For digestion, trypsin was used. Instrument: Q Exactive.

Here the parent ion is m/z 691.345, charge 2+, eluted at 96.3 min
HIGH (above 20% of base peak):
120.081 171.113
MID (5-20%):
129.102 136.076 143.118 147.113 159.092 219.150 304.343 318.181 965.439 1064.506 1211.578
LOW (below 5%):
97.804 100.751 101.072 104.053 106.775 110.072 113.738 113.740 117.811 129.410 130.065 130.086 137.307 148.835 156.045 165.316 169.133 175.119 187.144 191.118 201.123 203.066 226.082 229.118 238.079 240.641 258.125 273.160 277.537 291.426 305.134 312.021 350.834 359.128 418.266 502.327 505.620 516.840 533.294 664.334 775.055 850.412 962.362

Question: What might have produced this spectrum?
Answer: {"VAFVDWMN[Deamidated]SALK": 0.98}

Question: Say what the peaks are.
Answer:
mz,ion
104.053,imm M
120.081,imm F
129.102,y1-H2O
130.086,y1-NH3
143.118,a2
147.113,y1
159.092,imm W
171.113,b2
203.066,internal-N[Deamidated]S
318.181,b3
418.266,y4
533.294,y5
664.334,y6
850.412,y7
965.439,y8
1064.506,y9
1211.578,y10

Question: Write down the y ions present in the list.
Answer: y1, y4, y5, y6, y7, y8, y9 and y10.

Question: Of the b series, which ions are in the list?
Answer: b2 and b3.

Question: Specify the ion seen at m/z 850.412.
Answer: m/z 850.412 is assigned as y7, that is, the last 7 residues (WMNSALK), charge 1+.